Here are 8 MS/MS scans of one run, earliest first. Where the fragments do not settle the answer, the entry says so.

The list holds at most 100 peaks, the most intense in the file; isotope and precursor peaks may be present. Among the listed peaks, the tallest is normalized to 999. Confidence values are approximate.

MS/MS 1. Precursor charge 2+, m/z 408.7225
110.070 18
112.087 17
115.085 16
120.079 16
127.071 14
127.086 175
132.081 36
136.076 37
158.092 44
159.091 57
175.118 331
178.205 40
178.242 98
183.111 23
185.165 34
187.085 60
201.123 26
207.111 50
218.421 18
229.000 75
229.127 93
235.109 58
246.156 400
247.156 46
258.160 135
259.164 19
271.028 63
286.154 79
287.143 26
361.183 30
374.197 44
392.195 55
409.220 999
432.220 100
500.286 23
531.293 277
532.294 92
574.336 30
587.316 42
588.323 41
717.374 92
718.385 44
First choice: VWVADAR (confidence 0.98)
Formula: C37H57N11O10; Theoretical neutral mass: 815.4290 Da
Annotation: [(175.12, "y1"), (246.16, "y2"), (361.18, "y3"), (432.22, "y4"), (531.29, "y5"), (717.37, "y6"), (286.15, "b2"), (158.09, "y1-NH3"), (229.13, "y2-NH3"), (258.16, "a2"), (112.09, "Imm-R-NH3"), (159.09, "Imm-W"), (259.16, "a2 isotope"), (532.29, "y5 isotope")]

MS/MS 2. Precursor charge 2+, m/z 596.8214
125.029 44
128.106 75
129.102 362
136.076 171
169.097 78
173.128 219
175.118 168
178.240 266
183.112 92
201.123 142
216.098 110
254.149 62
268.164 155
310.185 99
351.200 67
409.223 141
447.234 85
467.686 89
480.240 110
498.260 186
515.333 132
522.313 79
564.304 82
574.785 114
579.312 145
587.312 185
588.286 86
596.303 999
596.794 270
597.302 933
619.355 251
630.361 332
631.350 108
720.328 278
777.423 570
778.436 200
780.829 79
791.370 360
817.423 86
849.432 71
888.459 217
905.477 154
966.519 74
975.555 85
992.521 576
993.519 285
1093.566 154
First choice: VTSQFDLVQR (confidence 0.99)
Formula: C52H85N15O17; Theoretical neutral mass: 1191.6248 Da
Annotation: [(175.12, "y1"), (515.33, "y4"), (630.36, "y5"), (777.42, "y6"), (905.48, "y7"), (992.52, "y8"), (1093.57, "y9"), (201.12, "b2"), (888.46, "y7-NH3"), (183.11, "b2-H2O"), (173.13, "a2"), (993.52, "y8 isotope")]

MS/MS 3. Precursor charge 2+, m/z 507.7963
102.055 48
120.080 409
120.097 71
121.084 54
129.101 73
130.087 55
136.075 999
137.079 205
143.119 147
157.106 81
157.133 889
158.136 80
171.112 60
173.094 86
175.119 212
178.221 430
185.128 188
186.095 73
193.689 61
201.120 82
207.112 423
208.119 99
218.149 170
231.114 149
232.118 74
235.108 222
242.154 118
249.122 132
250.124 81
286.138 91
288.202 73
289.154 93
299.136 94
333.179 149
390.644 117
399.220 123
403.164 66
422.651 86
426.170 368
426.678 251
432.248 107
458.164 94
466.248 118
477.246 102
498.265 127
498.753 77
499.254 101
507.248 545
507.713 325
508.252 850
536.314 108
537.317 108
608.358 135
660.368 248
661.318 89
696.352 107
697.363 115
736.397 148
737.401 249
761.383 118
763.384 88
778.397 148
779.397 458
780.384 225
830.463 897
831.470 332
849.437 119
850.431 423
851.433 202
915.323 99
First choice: AIGLDLVDAK (confidence 0.85)
Formula: C45H79N11O15; Theoretical neutral mass: 1013.5757 Da
Annotation: [(218.15, "y2"), (333.18, "y3"), (432.25, "y4"), (660.37, "y6"), (830.46, "y8"), (185.13, "b2"), (242.15, "b3"), (129.10, "y1-H2O"), (130.09, "y1-NH3"), (201.12, "y2-NH3"), (157.13, "a2"), (158.14, "a2 isotope"), (831.47, "y8 isotope")]

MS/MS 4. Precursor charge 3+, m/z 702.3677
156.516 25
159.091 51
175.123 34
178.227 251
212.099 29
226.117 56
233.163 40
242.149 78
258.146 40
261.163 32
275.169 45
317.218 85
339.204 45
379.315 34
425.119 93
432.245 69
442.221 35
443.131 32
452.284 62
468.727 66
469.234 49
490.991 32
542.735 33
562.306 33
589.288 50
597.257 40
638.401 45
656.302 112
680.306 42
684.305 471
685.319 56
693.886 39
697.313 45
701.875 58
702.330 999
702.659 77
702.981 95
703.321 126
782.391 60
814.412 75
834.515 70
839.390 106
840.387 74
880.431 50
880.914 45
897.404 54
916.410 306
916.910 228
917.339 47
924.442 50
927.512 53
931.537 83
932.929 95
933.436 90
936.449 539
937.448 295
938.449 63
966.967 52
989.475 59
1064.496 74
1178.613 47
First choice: no confident match

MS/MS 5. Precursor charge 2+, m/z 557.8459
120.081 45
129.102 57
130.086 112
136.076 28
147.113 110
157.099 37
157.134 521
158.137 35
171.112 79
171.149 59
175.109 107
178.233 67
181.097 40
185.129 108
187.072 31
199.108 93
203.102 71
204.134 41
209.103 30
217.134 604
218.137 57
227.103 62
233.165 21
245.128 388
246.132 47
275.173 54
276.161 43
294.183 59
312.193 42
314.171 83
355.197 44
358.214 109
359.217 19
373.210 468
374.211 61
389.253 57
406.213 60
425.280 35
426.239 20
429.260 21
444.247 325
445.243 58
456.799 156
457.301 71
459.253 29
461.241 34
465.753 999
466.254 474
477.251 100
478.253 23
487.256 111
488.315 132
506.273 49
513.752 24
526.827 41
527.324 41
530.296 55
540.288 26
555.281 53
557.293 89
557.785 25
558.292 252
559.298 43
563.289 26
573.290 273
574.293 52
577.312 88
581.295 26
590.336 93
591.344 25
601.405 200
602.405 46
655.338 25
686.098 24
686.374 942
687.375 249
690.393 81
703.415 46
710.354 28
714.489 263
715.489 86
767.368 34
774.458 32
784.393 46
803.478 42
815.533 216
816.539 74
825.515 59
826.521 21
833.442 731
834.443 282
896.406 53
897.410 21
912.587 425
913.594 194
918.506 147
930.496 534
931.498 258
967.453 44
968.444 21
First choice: TTPTLLVLTR (confidence 0.98)
Formula: C50H91N13O15; Theoretical neutral mass: 1113.6758 Da
Annotation: [(276.16, "y2"), (389.25, "y3"), (488.32, "y4"), (601.41, "y5"), (714.49, "y6"), (815.53, "y7"), (912.59, "y8"), (456.80, "y8(2+)"), (203.10, "b2"), (175.11, "a2"), (457.30, "y8(2+) isotope"), (602.41, "y5 isotope"), (715.49, "y6 isotope"), (816.54, "y7 isotope"), (913.59, "y8 isotope")]
Likely interfering peptide: AHTLSAEGEALIAMAGK/3 at m/z 557.29, with y1 147.11, y2 204.13, b2 209.10, y3 275.17, y4 406.21, y5 477.25, y6 590.34, y7 703.42, b8 767.37, y8 774.46, b9 896.41, b10 967.45

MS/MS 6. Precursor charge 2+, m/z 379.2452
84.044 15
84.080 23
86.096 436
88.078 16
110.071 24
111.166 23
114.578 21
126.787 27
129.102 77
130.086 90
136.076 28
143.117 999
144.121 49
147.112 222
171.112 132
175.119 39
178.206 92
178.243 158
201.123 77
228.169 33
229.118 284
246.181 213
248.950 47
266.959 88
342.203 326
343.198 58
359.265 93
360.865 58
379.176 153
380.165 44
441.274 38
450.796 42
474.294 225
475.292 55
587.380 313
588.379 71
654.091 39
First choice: GLLDLVK (confidence 0.90)
Formula: C35H64N8O10; Theoretical neutral mass: 756.4745 Da
Annotation: [(147.11, "y1"), (246.18, "y2"), (359.27, "y3"), (474.29, "y4"), (587.38, "y5"), (171.11, "b2"), (129.10, "y1-H2O"), (130.09, "y1-NH3"), (228.17, "y2-H2O"), (143.12, "a2"), (201.12, "int LD-CO"), (229.12, "int LD"), (342.20, "int LLD"), (441.27, "int LDLV"), (84.08, "Imm-K-NH3"), (86.10, "Imm-L/I"), (144.12, "a2 isotope"), (588.38, "y5 isotope")]

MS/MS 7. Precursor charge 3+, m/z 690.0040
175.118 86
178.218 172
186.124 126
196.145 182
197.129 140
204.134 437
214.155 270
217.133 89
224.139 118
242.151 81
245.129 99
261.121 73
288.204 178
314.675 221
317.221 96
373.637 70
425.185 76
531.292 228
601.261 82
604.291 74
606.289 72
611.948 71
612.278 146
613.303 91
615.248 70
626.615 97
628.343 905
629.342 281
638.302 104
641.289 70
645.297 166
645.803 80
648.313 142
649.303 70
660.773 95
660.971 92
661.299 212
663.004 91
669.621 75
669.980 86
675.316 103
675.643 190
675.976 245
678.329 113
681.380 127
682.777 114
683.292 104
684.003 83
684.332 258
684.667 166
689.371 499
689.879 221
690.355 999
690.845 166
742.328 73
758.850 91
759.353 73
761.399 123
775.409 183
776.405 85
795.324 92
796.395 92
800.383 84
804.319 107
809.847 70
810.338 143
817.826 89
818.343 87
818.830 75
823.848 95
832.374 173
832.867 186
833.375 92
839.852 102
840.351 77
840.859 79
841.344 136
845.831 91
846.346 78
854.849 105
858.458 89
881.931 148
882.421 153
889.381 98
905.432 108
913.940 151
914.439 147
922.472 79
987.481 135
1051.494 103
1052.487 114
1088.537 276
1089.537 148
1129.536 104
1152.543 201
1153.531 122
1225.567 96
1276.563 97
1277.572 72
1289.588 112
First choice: QLYFNLHTEM(+15.99)FPGGELR (confidence 0.99)
Formula: C94H138N24O27S; Theoretical neutral mass: 2066.9884 Da
Annotation: [(175.12, "y1"), (288.20, "y2"), (531.29, "y5"), (628.34, "y6"), (314.68, "y6(2+)"), (775.41, "y7"), (1051.49, "y9"), (1152.54, "y10"), (1289.59, "y11"), (645.30, "y11(2+)"), (758.85, "y13(2+)"), (913.94, "y15(2+)"), (242.15, "b2"), (905.43, "y8-NH3"), (1088.54, "y10-CH4SO"), (613.30, "y11-CH4SO(2+)"), (881.93, "y15-CH4SO(2+)"), (224.14, "b2-H2O"), (648.31, "b5-H2O"), (649.30, "b5-NH3"), (761.40, "b6-H2O"), (1129.54, "b9-NH3"), (1276.56, "b10-NH3"), (638.30, "b10-H2O(2+)"), (214.16, "a2"), (684.00, "precursor-H2O(3+)"), (684.33, "precursor-NH3(3+)"), (425.19, "int YFN"), (629.34, "y6 isotope"), (645.80, "y11(2+) isotope"), (684.67, "precursor-NH3(3+) isotope"), (759.35, "y13(2+) isotope"), (914.44, "y15(2+) isotope"), (1089.54, "y10-CH4SO isotope"), (1277.57, "b10-NH3 isotope")]

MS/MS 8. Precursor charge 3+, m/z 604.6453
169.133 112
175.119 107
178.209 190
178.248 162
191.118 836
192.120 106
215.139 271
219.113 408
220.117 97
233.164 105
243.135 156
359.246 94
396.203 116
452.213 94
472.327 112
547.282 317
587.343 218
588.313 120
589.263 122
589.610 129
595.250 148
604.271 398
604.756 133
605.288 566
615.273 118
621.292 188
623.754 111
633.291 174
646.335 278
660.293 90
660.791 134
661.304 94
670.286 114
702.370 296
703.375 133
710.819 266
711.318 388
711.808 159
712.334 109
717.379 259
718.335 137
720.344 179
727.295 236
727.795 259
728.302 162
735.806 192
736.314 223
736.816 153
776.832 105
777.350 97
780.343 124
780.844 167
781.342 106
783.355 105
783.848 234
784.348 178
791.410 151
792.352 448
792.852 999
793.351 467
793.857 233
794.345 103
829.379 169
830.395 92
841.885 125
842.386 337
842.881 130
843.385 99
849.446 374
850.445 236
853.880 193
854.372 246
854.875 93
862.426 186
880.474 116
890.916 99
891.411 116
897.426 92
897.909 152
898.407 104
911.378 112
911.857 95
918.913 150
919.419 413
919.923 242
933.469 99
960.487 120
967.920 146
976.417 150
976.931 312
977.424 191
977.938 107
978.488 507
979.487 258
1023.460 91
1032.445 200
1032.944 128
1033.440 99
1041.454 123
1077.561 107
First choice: AATVGATYVEFDDLLAR (confidence 0.90)
Formula: C81H126N20O27; Theoretical neutral mass: 1810.9101 Da
Annotation: [(175.12, "y1"), (359.25, "y3"), (472.33, "y4"), (587.34, "y5"), (702.37, "y6"), (849.45, "y7"), (978.49, "y8"), (1077.56, "y9"), (960.49, "y8-H2O"), (862.43, "y16-NH3(2+)"), (703.38, "y6 isotope"), (850.45, "y7 isotope"), (979.49, "y8 isotope")]

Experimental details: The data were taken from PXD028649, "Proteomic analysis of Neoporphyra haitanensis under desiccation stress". Source species: Pyropia haitanensis. Sample conditions: material: thalli; treatment: desiccation to 5% relative water content. Enzyme used for proteolysis: trypsin. The instrument in this experiment was Orbitrap Fusion Lumos; ions were fragmented by HCD.